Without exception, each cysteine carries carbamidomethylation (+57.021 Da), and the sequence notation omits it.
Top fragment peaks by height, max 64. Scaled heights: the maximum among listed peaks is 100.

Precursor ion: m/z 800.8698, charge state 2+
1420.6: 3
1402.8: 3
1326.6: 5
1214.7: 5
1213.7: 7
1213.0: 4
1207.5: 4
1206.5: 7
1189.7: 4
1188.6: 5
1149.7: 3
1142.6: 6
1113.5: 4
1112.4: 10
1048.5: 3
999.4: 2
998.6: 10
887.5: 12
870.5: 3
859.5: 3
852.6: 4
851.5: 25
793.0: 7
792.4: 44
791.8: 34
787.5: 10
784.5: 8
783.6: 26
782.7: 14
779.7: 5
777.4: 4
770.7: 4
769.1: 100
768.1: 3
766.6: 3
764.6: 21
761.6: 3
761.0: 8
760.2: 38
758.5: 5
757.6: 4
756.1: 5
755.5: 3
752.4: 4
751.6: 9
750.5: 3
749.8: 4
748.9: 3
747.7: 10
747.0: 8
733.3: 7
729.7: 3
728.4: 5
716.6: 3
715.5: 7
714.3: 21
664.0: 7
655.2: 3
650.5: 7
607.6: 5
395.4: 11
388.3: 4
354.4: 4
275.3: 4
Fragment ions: 395.4 -> y3, 714.3 -> y6, 851.5 -> y7, 998.6 -> y8, 1112.4 -> y9, 1213.7 -> y10, 664.0 -> y11++, 275.3 -> b2, 388.3 -> b3, 750.5 -> b6, 887.5 -> b7, 1206.5 -> b10, 1420.6 -> b12, 733.3 -> b6-NH3, 870.5 -> b7-NH3, 1188.6 -> b10-H2O, 1402.8 -> b12-H2O, 859.5 -> a7, 791.8 -> prec-H2O++, 852.6 -> y7 isotope, 999.4 -> y8 isotope, 1113.5 -> y9 isotope, 1189.7 -> b10-H2O isotope, 1207.5 -> b10 isotope, 1214.7 -> y10 isotope
First choice: NCLTNFHGM[+15.9949]DLTR[+6.0201], firm
Mods: oxidation on M9 and a heavy SILAC label on R13 | Theoretical neutral mass: 1599.7229 Da | Error: +1.3 ppm | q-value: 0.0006 | Order not fixed by the main ion series: N1-C2, G8-D10, L11-T12

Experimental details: The sample derives from Mus musculus. Sample details: strain: TtT/GF; material: cultured cells; silac mix: vehicle (light) and TGFβ (heavy); fraction: fraction 14. Protease: trypsin. Instrument for these spectra: LTQ Orbitrap. Fragment masses are of low resolution, good to about 0.5 m/z.